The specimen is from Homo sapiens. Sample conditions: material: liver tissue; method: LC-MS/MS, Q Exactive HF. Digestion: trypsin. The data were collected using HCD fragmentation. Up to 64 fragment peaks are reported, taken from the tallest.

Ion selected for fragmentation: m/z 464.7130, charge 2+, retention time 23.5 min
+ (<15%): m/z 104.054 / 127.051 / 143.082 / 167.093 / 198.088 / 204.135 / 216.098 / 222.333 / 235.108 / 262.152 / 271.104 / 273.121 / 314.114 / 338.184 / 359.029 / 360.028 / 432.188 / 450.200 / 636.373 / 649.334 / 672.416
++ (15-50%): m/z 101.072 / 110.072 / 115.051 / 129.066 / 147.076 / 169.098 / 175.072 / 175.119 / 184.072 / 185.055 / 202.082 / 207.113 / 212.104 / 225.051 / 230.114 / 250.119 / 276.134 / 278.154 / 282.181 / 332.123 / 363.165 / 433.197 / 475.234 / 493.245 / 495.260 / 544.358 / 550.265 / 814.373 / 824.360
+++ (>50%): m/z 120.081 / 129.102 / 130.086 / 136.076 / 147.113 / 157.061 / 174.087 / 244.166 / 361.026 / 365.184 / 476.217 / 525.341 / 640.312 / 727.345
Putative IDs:
1) NSSFQSMK: near certain, 99%
PTMs: none
Molecular formula: C38H61N11O14S
Bonds covered: 7 of 7
Protein match: Sulfotransferase 2A1 (SULT2A1, Q06520)
Protein positions: 217-224
Neutral mass: 927.411 Da
Order not fixed by the main ion series: none
Peaks accounted for:
mz,ion
129.102,y1-H2O
147.113,y1
120.081,Imm-F
365.184,y3
174.087,a2
727.345,y6
640.312,y5
157.061,internal SS-H2O
130.086,y1-NH3
476.217,y4-NH3
202.082,b2
493.245,y4
101.072,Imm-Q
278.154,y2
814.373,y7
147.076,internal SS-CO
475.234,y4-H2O
363.165,internal SFQ
207.113,internal SF-CO
185.055,b2-NH3
175.072,internal SS
276.134,internal FQ
184.072,b2-H2O
198.088,internal QS-H2O
216.098,internal QS
104.054,Imm-M
271.104,b3-H2O
450.200,internal SSFQ
235.108,internal SF